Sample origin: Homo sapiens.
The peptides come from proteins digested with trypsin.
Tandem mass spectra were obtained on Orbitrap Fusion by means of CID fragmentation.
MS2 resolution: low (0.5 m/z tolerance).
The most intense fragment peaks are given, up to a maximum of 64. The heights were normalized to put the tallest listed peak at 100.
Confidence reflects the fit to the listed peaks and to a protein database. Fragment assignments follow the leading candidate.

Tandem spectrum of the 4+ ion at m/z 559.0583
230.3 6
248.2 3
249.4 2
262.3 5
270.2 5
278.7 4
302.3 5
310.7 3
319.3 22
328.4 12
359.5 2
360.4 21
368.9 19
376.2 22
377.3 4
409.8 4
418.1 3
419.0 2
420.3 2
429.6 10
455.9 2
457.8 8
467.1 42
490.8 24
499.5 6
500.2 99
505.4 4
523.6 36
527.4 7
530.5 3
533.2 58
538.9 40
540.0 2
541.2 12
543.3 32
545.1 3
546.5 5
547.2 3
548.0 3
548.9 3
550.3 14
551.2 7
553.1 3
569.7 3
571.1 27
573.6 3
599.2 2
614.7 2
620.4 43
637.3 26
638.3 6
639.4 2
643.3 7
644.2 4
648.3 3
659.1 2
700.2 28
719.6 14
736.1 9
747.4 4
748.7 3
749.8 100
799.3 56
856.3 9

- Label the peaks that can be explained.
  376.2 = y(1) +K[TMT6plex]; 637.3 = y(3) +NM[Oxidation]; 319.3 = y(3)++; 736.1 = y(4) +V; 368.9 = y(4)++; 643.3 = b(7)++; 429.6 = b(7)+++; 700.2 = b(8)++ +L; 467.1 = b(8)+++; 749.8 = b(9)++ +V; 500.2 = b(9)+++; 799.3 = b(10)++ +V; 533.2 = b(10)+++; 856.3 = b(11)++ +N; 571.1 = b(11)+++; 620.4 = b(12)+++ or y(3)-NH3; 377.3 = y(1) 13C; 638.3 = y(3) 13C

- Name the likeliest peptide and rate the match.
  [TMT6plex]-YREWHHFLVVNM[Oxidation]K[TMT6plex]
ID confidence: 0.99

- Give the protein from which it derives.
  Phosphatidylethanolamine-binding protein 1 (PEBP1, P30086), residues 81 to 93.

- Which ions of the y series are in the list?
  y1, y3 and y4.

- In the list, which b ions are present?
  b7, b8, b9, b10 and b11.

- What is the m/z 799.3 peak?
  The peak at m/z 799.3 is assigned to b(10)++, which represents the first 10 residues (YREWHHFLVV), charge 2+.